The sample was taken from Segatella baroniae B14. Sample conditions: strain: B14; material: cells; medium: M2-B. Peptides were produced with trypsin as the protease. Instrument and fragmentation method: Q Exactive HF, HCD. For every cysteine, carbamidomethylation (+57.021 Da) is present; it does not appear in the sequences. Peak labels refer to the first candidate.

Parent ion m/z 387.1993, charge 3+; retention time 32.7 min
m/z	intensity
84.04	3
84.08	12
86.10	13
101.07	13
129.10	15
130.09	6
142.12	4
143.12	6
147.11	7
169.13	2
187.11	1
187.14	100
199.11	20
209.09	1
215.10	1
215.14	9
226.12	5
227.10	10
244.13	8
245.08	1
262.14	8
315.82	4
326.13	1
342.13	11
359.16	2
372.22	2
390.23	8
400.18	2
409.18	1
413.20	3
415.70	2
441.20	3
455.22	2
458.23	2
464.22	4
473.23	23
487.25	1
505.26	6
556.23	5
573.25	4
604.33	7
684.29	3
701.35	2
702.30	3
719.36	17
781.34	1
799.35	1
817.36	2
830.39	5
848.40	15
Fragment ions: y1 +K = 147.11, y2 +D = 262.14, y3 +K = 390.23, y4 +D = 505.26, y5 +V = 604.33, y6 +D = 719.36, y7 +E = 848.40, y8++ +P = 473.23, y8+++ = 315.82, b2 +TL = 215.14, y1-H2O = 129.10, y1-NH3 = 130.09, y2-H2O = 244.13, y3-H2O = 372.22, y3-NH3++ = 187.11, y4-H2O = 487.25, y6-H2O = 701.35, y7-H2O = 830.39, y7-H2O++ = 415.70, y8-H2O++ = 464.22, a2 = 187.14, internal PE-CO = 199.11, internal PE-H2O = 209.09, internal DV = 215.10, internal PE = 227.10, internal ED = 245.08, internal PED = 342.13, internal DKD = 359.16, internal DVDK = 458.23, internal PEDVD = 556.23, Imm-E-H2O = 84.04, Imm-K-NH3 = 84.08, Imm-L/I = 86.10
Candidate: TLPEDVDKDK, probability 99%
Error: -0.7 ppm; Bonds covered: 8 of 9; Source protein: Small heat shock protein (hsp20, D8DTJ5); Residues: 104-113; Cleavage: one end was not made by the enzyme